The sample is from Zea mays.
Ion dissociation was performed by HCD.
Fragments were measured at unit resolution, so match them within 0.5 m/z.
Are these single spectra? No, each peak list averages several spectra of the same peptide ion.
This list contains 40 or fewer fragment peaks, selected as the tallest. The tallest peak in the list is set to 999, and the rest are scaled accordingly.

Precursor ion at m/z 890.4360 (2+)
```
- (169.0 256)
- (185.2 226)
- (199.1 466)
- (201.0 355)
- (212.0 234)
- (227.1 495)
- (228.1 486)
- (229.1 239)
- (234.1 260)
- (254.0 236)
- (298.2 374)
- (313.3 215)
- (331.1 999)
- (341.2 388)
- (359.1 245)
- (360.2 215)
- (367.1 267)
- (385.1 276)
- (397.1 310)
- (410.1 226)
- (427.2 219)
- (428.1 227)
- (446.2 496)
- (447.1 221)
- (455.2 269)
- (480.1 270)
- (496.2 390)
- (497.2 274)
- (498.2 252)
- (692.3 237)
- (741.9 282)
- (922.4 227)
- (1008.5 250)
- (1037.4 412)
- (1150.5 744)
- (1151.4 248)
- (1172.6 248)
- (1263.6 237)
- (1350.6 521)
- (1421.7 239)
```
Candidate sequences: {"ASSLASLLDDDFVDPSK": "99%"}
Mods: none | Molecular formula: C77H122N18O30 | Calculated mass: 1778.8574 Da | Bonds covered: 10 of 16 | Residues whose order the peaks leave open: A1-L4, F12-V13, S16-K17
Matched peaks: {"234.1": "y2", "331.1": "y3", "341.2": "b4-H2O", "359.1": "b4", "428.1": "y4-H2O", "446.2": "y4", "692.3": "y6", "922.4": "y8", "1037.4": "y9", "1150.5": "y10", "1151.4": "y10 13C", "1263.6": "y11", "1350.6": "y12", "1421.7": "y13"}